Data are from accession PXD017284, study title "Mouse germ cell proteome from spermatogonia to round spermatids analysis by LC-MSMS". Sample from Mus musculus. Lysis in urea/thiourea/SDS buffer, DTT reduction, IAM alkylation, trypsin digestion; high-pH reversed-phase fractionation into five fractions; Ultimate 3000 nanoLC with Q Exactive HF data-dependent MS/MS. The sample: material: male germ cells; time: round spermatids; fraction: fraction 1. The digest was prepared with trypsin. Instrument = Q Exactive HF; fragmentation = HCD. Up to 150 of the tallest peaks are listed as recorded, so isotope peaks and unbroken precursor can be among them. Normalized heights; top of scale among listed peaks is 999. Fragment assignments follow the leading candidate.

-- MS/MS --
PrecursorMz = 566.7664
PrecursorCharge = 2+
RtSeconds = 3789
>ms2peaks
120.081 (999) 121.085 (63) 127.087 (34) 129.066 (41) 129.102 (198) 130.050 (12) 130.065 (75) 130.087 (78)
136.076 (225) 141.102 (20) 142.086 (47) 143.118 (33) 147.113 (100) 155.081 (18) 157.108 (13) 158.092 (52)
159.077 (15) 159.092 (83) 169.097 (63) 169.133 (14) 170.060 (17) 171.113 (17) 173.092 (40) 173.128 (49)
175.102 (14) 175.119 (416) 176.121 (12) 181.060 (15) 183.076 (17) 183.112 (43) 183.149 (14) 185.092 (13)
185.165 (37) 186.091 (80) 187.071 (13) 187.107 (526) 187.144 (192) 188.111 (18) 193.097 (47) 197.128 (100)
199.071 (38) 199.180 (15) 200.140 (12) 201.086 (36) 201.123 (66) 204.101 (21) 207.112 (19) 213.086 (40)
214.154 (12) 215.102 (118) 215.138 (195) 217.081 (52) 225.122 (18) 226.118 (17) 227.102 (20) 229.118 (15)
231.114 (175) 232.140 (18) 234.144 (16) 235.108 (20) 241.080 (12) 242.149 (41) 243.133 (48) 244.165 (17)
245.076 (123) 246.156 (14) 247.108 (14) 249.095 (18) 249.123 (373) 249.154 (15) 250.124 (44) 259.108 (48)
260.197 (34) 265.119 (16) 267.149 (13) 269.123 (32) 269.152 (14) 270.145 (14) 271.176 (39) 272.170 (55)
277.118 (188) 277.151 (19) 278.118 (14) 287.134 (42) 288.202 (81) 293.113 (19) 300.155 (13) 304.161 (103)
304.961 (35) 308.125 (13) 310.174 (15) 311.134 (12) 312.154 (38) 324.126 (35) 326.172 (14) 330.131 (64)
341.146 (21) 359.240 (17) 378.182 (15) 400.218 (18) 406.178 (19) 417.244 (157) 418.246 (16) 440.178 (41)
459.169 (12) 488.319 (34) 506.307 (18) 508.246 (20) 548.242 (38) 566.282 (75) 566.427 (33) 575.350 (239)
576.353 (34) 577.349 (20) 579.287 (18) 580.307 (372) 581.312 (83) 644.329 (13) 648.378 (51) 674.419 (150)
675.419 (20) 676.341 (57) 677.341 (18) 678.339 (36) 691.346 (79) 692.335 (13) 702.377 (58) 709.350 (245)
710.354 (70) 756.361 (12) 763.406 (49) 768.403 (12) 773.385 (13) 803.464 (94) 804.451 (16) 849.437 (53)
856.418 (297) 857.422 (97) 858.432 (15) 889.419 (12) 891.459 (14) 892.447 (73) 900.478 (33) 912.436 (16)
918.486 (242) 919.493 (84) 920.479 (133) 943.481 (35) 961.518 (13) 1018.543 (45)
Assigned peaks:
175.12,y1
304.16,y2
417.24,y3
580.31,y4
709.35,y5
856.42,y6
277.12,b2
157.11,y1-18
158.09,y1-17
287.13,y2-17
400.22,y3-17
259.11,b2-18
406.18,b3-18
249.12,a2
215.14,int IE-28
225.12,int IE-18
243.13,int IE
265.12,int EY-28
277.15,int YI
293.11,int EY
440.18,int FEY
120.08,immonium F
136.08,immonium Y
121.09,immonium F 13C
176.12,y1 13C
250.12,a2 13C
418.25,y3 13C
581.31,y4 13C
710.35,y5 13C
857.42,y6 13C
858.43,y6 13C2
Assignment: EFFEYIER 99%
Modified residues: none
Molecular formula: C54H73N11O16
Error: -4.8 ppm
Bonds covered: 6 of 7
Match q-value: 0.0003
From protein: Dynein, axonemal, heavy chain 10 (Dnah10, D3YYQ8)
Position in protein: 932-939
Species: Mus musculus
Observed mass: 1131.518 Da